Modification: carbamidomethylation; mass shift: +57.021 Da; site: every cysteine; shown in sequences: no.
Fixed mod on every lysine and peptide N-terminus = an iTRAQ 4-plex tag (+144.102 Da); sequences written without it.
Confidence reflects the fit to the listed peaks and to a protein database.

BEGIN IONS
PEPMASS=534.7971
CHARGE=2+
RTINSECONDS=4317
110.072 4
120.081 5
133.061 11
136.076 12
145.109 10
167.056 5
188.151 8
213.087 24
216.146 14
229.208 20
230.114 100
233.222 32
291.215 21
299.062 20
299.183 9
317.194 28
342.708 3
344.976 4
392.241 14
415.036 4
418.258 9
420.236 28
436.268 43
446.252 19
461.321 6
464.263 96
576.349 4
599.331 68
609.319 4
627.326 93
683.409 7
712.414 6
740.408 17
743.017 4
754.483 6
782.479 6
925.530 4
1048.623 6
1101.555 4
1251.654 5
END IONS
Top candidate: ATFYIVPN, probability 99%
Modifications: only the fixed ones
Calculated monoisotopic mass: 1067.5773 Da
Error: +2.2 ppm
Matched intensity: 72%
Bonds covered: 7 of 7
Observed mass: 1067.580 Da
Cleavage: one end was not made by the enzyme
Stretches of unproven order: none
What each peak is: 230.114 [y2]; 464.263 [b3]; 627.326 [b4]; 599.331 [a4]; 436.268 [a3]; 317.194 [b2]; 213.087 [y2-NH3]; 446.252 [b3-H2O]; 740.408 [b5]; 216.146 [b1]; 136.076 [immonium Y]; 133.061 [y1]; 145.109 [tag ion]; 299.183 [b2-H2O]; 188.151 [a1]; 712.414 [a5]; 120.081 [immonium F]; 609.319 [b4-H2O]

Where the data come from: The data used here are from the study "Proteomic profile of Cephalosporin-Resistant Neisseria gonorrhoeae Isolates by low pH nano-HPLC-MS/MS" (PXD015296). Species: Neisseria gonorrhoeae. Recorded for this sample: material: cells; medium: GC agar; time: 20 h growth; extract: whole-cell lysate, tryptic peptides; itraq channels: reference strain ATCC 49226 (114) and three cephalosporin-resistant clinical isolates (115, 116, 117). The proteins had been digested by trypsin. What were the spectra measured on? Q Exactive.